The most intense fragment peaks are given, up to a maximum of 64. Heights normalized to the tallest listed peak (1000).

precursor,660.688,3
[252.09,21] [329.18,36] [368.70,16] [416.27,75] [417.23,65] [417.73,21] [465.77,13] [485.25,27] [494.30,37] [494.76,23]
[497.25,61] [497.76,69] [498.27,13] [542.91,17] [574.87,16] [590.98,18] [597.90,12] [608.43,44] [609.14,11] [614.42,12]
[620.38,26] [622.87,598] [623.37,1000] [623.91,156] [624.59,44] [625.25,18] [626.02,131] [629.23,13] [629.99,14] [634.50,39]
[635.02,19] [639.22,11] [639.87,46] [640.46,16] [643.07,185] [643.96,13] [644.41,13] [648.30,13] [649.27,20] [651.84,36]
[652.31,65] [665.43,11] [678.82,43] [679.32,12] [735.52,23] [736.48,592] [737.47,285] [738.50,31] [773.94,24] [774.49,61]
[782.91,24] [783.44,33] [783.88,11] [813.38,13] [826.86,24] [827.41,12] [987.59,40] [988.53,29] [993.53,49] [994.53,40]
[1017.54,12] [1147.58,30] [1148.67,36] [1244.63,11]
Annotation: 329.18 (y3), 416.27 (y4), 993.53 (y11), 497.76 (y11²⁺), 1147.58 (y13), 1244.63 (y14), 622.87 (y14²⁺), 736.48 (b5), 987.59 (b8), 782.91 (b15²⁺), 735.52 (y17-H2O²⁺), 773.94 (b15-H2O²⁺), 737.47 (b5 iso1), 988.53 (b8 iso1), 994.53 (y11 iso1)
Matches:
1) (tmtpro)-TSTAAPPGPPGGPTASPGR	0.90
Elemental formula: C79[13C]7H139N23[15N]2O28; Theoretical neutral mass: 1979.0397 Da; Matched intensity: 43%; From protein: Circadian input-output histidine kinase CikA (KY5_2675, A0A291Q895); Position in protein: 23-41; Organism: Streptomyces formicae; Observed mass: 1979.042 Da

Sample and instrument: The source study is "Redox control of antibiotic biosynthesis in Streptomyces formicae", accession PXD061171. The sample originates from Streptomyces formicae. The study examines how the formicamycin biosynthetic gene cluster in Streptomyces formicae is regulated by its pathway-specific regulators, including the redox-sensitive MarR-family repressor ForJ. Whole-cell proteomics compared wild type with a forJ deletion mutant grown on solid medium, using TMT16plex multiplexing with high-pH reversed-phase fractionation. The proteins underwent trypsin digestion. The mass spectrometer used was Orbitrap Eclipse, with CID as the fragmentation method. Low-resolution MS/MS; allow 0.5 m/z on fragment masses.